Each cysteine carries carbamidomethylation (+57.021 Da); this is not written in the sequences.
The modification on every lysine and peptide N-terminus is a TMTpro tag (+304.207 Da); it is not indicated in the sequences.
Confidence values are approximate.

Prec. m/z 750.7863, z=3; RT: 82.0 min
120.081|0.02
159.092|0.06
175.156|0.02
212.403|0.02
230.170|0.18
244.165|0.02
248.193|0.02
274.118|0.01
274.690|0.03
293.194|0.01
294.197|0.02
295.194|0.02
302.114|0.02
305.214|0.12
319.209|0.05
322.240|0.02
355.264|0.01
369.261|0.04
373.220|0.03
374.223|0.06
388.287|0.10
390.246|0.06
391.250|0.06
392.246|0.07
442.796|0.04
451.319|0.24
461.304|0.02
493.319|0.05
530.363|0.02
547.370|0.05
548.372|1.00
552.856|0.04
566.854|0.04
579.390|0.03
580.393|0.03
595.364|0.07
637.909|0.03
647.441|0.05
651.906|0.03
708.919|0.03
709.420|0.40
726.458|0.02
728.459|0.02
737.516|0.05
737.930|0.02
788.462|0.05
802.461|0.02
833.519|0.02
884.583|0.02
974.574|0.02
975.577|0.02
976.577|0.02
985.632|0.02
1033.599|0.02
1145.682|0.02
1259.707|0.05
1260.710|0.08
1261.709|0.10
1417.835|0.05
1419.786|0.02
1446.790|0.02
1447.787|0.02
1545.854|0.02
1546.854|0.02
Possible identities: {"KFTFGLDWVPK": "very high"}
Modifications: only the fixed ones | Calculated monoisotopic mass: 2249.3394 Da | Matched intensity: 62% | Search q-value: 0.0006 | From protein: Ubiquitin carboxyl-terminal hydrolase (Usp5, A6ILL7) | Taxon: Rattus norvegicus | Order taken from the database: none
What each peak is: 120.081: imm. F, 159.092: imm. W, 274.118: internal DW-CO, 274.690: y(2) 2+, 302.114: internal DW, 305.214: cleaved tag, 369.261: b(1) 2+, 442.796: b(2) 2+, 451.319: y(1), 493.319: b(3) 2+, 530.363: y(2)-H2O, 548.372: y(2), 566.854: b(4) 2+, 595.364: b(5) 2+, 647.441: y(3), 651.906: b(6) 2+, 709.420: b(7) 2+, 737.516: b(1), 802.461: b(8) 2+, 833.519: y(4), 884.583: b(2), 985.632: b(3), 1417.835: b(7)

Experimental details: Source species: Rattus norvegicus. Sample conditions: material: whole brain. Proteolysis: trypsin. Fragment spectra were generated by HCD and measured on Orbitrap Fusion.